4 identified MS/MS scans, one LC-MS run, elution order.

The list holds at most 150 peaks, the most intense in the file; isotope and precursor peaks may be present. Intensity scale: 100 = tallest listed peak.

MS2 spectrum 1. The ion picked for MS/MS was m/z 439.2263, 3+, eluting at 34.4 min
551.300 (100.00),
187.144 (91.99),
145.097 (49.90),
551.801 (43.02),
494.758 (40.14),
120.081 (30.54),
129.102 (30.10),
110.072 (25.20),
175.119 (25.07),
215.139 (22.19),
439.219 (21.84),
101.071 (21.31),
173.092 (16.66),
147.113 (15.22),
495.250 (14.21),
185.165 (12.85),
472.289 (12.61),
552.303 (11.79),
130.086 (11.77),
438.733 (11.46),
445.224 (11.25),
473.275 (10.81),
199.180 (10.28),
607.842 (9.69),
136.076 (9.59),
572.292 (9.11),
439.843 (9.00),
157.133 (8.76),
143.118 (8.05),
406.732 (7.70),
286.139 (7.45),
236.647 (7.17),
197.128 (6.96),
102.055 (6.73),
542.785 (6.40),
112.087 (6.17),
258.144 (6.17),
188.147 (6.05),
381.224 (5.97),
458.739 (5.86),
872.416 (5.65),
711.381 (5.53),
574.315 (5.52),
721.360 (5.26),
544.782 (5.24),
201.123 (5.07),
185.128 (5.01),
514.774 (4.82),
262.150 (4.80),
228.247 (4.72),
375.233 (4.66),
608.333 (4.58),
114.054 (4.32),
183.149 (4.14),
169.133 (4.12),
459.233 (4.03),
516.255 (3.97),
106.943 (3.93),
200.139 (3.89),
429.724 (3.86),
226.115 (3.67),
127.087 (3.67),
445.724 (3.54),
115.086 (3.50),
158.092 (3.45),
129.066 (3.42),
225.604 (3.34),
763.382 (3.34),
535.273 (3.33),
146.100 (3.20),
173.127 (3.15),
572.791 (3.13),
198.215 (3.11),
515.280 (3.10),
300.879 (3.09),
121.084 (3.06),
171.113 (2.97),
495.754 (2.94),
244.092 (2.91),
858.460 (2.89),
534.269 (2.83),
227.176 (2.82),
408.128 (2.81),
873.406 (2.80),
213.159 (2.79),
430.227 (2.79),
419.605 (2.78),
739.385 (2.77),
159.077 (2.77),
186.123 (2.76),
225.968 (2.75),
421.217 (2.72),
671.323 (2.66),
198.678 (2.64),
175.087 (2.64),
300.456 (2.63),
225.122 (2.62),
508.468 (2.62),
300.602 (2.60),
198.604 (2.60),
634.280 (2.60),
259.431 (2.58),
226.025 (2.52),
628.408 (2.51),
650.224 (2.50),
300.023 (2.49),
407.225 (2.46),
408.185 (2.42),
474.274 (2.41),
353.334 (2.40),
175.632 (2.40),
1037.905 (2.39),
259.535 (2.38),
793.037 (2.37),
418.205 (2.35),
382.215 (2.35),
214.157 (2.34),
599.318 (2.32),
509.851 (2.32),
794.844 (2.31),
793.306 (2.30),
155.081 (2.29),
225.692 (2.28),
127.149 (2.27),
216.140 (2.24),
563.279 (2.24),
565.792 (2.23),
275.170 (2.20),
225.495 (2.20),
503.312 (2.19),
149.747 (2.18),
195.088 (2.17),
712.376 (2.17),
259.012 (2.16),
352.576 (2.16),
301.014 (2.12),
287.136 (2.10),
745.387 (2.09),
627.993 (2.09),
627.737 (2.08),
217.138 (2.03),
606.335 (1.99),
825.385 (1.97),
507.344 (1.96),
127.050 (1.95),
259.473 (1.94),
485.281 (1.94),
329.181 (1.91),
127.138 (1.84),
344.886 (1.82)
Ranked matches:
#1 TADGLFHTPTQK, high, 99%
Intensity explained: 26%
Organism: Homo sapiens
Ion assignments:
mz,ion
101.071,immonium Q
110.072,immonium H
120.081,immonium F
121.084,immonium F 13C
129.102,y1-H2O
130.086,y1-NH3
145.097,a2
146.100,a2 13C
147.113,y1
155.081,b2-H2O
173.092,b2
244.092,int(ADG)
258.144,y2-NH3
275.170,y2
286.139,int(DGL)
421.217,y7-NH3^2
429.724,y7^2
430.227,y7^2 13C
473.275,y4
474.274,y4 13C
514.774,y9^2
515.280,y9^2 13C
563.279,y10-H2O^2
572.292,y10^2
572.791,y10^2 13C
574.315,y5
711.381,y6
825.385,b8-H2O
858.460,y7

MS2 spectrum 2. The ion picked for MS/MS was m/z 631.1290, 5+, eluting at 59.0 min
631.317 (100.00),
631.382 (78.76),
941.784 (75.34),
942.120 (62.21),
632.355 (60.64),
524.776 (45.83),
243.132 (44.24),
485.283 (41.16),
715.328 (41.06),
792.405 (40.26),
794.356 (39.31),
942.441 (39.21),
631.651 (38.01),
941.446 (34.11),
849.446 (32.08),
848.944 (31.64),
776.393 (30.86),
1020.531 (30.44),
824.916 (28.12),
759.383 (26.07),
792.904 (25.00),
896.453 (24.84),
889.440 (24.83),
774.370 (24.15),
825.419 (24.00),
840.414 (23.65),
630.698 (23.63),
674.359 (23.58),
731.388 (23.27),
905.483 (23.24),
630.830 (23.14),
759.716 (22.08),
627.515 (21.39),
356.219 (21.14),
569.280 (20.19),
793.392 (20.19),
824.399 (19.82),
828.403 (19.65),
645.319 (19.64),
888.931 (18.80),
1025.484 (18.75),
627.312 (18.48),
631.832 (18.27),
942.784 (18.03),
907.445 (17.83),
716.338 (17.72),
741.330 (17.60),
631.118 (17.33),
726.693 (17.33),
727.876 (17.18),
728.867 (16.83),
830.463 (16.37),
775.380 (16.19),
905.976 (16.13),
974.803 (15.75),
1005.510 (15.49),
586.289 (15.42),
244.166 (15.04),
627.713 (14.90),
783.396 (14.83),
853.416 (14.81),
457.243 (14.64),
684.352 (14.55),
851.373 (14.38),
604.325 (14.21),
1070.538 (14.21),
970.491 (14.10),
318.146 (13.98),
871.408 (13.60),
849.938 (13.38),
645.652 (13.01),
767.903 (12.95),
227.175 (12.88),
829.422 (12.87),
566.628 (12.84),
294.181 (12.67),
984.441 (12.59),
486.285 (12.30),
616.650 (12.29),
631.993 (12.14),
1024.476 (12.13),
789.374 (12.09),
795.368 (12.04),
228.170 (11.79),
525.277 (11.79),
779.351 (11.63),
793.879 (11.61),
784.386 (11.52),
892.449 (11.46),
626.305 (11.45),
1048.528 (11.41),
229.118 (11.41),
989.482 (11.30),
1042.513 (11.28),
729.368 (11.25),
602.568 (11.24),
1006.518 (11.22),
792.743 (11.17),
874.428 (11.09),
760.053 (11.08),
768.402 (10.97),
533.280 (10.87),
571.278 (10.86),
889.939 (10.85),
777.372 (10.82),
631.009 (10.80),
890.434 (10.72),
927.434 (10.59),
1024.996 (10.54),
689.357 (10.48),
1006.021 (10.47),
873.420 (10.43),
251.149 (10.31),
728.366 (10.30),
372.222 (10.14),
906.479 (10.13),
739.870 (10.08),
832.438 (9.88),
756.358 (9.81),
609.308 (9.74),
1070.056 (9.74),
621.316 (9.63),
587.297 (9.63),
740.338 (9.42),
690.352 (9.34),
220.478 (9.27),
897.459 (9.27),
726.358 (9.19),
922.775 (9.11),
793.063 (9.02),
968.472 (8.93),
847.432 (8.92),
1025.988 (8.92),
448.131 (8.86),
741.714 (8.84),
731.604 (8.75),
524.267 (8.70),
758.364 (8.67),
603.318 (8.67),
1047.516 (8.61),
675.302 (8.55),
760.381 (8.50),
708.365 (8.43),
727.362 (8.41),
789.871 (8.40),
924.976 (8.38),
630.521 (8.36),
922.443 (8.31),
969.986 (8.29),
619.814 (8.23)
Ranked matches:
#1 ETINKAQEVEAELLESHQEETNQLLKK, fairly high, 90%
Intensity explained: 17%
Organism: Homo sapiens
Ion assignments:
mz,ion
569.280,b5-NH3
627.515,prec-H2O^5
627.713,prec-NH3^5
684.352,y11^2
727.876,y12^2
728.366,b13^2
728.867,b13^2 13C
729.368,b13^2 13C2
776.393,b14-NH3^2
783.396,y13-H2O^2
792.405,y13^2
792.904,y13^2 13C
832.438,y21^3
840.414,b15-H2O^2
848.944,y14^2
849.446,y14^2 13C
896.453,b8-H2O
897.459,b8-H2O 13C
905.483,y15^2
1005.510,y17^2
1025.484,b18^2
1025.988,b18^2 13C
1070.056,y18^2

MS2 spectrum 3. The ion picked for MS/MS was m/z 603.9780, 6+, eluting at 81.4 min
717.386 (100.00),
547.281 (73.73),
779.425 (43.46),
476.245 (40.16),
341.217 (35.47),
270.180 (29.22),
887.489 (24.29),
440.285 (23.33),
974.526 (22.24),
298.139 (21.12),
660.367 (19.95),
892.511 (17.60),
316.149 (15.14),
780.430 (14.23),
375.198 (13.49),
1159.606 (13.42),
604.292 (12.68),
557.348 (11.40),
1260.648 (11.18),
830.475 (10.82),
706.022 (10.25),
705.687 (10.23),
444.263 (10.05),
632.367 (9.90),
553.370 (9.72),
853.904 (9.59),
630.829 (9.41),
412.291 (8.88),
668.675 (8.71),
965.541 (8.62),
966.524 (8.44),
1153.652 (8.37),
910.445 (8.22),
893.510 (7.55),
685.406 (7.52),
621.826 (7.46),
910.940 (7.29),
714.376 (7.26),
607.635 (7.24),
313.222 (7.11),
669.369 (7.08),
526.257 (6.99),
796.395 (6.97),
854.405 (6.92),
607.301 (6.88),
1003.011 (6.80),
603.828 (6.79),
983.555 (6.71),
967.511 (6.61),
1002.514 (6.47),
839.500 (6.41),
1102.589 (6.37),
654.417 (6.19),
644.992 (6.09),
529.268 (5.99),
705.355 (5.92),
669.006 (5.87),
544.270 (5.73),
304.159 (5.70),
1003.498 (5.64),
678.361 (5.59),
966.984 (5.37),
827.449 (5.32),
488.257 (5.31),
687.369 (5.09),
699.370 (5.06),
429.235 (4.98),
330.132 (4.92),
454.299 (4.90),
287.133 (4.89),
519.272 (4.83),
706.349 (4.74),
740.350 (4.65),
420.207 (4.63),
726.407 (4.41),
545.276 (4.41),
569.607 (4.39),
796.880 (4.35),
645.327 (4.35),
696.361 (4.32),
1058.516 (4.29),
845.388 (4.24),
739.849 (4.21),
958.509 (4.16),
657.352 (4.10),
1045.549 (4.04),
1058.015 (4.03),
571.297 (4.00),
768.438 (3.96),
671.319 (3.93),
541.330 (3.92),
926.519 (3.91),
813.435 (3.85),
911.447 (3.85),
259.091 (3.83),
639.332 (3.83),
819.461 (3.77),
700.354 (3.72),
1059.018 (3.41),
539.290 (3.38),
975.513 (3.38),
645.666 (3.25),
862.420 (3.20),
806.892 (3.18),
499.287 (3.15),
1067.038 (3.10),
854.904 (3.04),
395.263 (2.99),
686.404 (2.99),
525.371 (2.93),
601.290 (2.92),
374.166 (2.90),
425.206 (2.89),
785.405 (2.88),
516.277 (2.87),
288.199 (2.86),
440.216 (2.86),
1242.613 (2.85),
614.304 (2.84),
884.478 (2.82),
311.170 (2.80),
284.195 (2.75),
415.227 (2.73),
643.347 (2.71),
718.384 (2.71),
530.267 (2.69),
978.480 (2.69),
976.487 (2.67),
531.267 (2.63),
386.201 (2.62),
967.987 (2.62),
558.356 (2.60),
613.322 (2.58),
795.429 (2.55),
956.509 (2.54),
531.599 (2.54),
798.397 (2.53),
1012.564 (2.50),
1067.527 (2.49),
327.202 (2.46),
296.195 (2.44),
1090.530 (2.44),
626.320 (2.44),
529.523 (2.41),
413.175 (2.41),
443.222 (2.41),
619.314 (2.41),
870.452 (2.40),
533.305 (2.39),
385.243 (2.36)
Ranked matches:
#1 KMALIQMGSVEEAVQALIDLHNHDLGENHHLR, fairly high, 90%
Intensity explained: 17%
Organism: Homo sapiens
Ion assignments:
mz,ion
288.199,y2
444.263,b4
488.257,y8^2
557.348,b5
558.356,b5 13C
569.607,y14^3
607.301,y15^3
607.635,y15^3 13C
614.304,y10^2
644.992,y16^3
645.327,y16^3 13C
645.666,y16^3 13C2
668.675,y17^3
669.006,y17^3 13C
671.319,y11^2
685.406,b6
686.404,b6 13C
739.849,y12^2
740.350,y12^2 13C
796.395,y13^2
845.388,y7-NH3
853.904,y14^2
854.405,y14^2 13C
854.904,y14^2 13C2
862.420,y7
910.445,y15^2
910.940,y15^2 13C
911.447,y15^2 13C2
966.984,y16^2
975.513,y8
1002.514,y17^2
1003.011,y17^2 13C
1058.015,y18-NH3^2
1058.516,y18-NH3^2 13C
1059.018,y18-NH3^2 13C2
1090.530,y9
Further peaks fit a co-eluting peptide: DSLIFLVDASK (2+), giving b3 316.149, y4 420.207, b4 429.235, y5 519.272, y7 779.425, y8 892.511

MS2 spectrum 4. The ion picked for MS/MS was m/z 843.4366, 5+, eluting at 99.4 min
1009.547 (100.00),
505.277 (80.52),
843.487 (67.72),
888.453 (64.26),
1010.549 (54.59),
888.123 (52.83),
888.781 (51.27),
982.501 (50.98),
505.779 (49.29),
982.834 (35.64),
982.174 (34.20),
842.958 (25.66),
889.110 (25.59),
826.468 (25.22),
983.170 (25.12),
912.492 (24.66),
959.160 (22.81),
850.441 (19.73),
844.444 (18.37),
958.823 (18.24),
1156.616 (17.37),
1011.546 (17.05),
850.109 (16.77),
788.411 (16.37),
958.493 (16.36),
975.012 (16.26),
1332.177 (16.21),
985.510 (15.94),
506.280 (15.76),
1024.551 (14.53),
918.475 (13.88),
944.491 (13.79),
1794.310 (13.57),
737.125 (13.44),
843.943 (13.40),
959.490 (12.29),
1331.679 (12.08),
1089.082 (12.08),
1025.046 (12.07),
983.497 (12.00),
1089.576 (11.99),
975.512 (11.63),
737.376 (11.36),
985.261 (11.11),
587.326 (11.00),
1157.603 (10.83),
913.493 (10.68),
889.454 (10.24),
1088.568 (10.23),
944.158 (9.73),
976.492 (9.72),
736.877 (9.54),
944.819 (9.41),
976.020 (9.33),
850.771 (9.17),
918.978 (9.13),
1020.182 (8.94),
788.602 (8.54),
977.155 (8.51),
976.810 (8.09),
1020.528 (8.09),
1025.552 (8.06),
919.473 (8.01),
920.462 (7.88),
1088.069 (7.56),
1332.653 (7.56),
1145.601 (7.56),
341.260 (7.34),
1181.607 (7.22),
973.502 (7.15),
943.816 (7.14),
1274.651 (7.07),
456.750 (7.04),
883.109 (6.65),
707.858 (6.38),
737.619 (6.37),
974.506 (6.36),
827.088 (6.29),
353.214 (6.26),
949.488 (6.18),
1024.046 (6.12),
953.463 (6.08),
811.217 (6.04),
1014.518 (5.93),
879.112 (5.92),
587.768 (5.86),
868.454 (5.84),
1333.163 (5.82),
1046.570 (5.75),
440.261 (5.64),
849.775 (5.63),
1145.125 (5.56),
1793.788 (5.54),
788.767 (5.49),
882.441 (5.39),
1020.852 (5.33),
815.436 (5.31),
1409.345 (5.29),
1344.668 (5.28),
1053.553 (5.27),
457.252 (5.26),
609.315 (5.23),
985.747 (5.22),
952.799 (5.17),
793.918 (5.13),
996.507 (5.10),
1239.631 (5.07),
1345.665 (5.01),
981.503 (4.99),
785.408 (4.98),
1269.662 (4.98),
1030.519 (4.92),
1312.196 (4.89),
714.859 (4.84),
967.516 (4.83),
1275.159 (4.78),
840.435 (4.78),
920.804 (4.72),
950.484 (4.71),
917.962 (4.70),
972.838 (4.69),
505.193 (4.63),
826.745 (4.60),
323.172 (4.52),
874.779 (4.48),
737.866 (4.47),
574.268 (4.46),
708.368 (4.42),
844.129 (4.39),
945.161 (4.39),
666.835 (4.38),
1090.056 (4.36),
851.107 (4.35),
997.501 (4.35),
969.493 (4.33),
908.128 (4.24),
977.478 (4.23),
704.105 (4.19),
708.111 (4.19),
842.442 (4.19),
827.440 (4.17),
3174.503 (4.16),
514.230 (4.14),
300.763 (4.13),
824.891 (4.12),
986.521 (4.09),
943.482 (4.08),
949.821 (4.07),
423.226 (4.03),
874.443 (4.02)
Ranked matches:
#1 DHRDNLEFFLAGIGRLHLSGIDANPNALFPPVEFPAPR, fairly high, 90%
Intensity explained: 53%
Organism: Homo sapiens
Ion assignments:
mz,ion
423.226,y4-NH3
440.261,y4
456.750,y8^2
457.252,y8^2 13C
505.277,y9^2
505.779,y9^2 13C
506.280,y9^2 13C2
514.230,b8^2
587.326,y5
587.768,b9^2
815.436,y7
850.109,b23^3
850.441,b23^3 13C
850.771,b23^3 13C2
851.107,b23^3 13C3
888.123,b24^3
888.453,b24^3 13C
888.781,b24^3 13C2
889.110,b24^3 13C3
912.492,y8
913.493,y8 13C
917.962,y17-NH3^2
920.462,b25^3
920.804,b25^3 13C
958.493,b26^3
958.823,b26^3 13C
959.160,b26^3 13C2
959.490,b26^3 13C3
982.174,b27^3
982.501,b27^3 13C
982.834,b27^3 13C2
983.170,b27^3 13C3
996.507,b17^2
1009.547,y9
1010.549,y9 13C
1011.546,y9 13C2
1088.069,b19-NH3^2
1088.568,b19-NH3^2 13C
1156.616,y10
1181.607,b21^2
1274.651,b23^2
1275.159,b23^2 13C
1331.679,b24^2
1332.177,b24^2 13C

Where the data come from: Taxon: Homo sapiens. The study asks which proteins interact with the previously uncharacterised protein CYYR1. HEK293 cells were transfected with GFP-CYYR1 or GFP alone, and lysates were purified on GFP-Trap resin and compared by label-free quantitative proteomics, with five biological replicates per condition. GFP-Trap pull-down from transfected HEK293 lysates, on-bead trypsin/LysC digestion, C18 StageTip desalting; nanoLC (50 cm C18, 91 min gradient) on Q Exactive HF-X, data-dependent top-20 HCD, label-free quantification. The peptides result from digestion with trypsin. Instrument: Q Exactive HF-X (fragmentation by HCD).